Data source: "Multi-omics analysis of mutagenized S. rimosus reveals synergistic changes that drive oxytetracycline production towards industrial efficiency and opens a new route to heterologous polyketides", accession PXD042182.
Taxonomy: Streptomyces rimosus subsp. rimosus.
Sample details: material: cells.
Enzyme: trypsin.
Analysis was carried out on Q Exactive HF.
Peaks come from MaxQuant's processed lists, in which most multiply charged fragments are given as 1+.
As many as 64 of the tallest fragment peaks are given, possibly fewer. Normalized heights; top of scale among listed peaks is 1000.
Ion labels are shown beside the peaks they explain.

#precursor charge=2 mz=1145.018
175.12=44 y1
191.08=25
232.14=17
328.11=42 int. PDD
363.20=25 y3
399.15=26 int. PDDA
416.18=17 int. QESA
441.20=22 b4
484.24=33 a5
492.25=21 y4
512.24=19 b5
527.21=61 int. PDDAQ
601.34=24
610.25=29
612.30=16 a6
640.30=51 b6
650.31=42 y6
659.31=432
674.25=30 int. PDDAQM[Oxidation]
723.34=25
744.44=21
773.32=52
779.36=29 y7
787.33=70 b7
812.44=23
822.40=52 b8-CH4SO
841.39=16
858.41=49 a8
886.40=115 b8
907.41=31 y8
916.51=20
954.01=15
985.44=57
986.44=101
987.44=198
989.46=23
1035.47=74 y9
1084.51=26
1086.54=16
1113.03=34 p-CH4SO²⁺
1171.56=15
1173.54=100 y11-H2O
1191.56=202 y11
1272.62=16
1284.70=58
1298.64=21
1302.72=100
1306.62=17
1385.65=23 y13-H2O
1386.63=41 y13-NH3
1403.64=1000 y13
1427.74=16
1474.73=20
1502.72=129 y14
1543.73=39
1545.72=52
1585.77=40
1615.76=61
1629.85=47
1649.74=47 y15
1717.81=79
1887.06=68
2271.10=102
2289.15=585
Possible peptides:
1. LPDDAQM[Oxidation]VPDGVQQESAETSR, probability 0.99
Monoisotopic mass: 2288.0227 Da
Share of listed intensity explained: 50%
Bond coverage: 13 of 20
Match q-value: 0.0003
Stretches of unproven order: L1-D4, P9-D10, G11-V12, S16-A17, T19-S20